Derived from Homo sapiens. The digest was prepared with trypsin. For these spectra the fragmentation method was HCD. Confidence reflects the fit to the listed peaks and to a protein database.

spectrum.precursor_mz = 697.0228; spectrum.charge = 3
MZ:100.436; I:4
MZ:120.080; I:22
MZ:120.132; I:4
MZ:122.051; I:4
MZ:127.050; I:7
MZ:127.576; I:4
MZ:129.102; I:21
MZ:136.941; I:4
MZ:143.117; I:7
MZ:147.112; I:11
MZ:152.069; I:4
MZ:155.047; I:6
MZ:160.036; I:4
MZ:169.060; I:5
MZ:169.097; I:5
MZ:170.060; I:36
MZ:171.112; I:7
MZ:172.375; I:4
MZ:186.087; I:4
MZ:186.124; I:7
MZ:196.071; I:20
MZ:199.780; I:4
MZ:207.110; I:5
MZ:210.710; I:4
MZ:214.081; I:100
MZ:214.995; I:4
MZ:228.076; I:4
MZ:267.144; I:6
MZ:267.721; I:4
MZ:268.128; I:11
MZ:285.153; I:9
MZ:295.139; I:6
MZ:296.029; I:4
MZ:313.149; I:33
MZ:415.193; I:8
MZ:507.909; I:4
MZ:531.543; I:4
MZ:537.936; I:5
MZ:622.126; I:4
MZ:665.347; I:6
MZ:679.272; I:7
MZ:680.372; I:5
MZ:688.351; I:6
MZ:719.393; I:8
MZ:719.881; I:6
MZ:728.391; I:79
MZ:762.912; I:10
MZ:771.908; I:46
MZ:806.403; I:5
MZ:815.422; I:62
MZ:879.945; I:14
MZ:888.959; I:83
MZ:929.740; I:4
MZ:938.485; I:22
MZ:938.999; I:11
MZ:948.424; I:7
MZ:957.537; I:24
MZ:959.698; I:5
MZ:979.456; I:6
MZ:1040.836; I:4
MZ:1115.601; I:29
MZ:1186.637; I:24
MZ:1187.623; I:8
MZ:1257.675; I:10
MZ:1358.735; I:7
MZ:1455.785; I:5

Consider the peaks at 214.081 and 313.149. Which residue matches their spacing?
Taking the difference yields 99.068, in agreement with valine (V), residue mass 99.068.

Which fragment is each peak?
[(147.112, "y1"), (957.537, "y9"), (1115.601, "y11"), (1186.637, "y12"), (1257.675, "y13"), (1358.735, "y14"), (1455.785, "y15"), (728.391, "y15^2"), (771.908, "y16^2"), (815.422, "y17^2"), (888.959, "y18^2"), (938.485, "y19^2"), (214.081, "b2"), (313.149, "b3"), (129.102, "y1-H2O"), (719.393, "y15-H2O^2"), (719.881, "y15-NH3^2"), (879.945, "y18-H2O^2"), (196.071, "b2-H2O"), (295.139, "b3-H2O"), (186.087, "a2"), (285.153, "a3"), (143.117, "internal-GL-CO"), (171.112, "internal-GL"), (120.080, "Imm-F")]

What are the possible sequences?
(+42.01)-GNVFSSPTAAGTPNKETAGLK
Probability correct: 99%
Runners-up: none close

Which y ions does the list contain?
y1, y9, y11, y12, y13, y14, y15, y16, y17, y18 and y19.

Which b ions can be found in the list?
b2 and b3.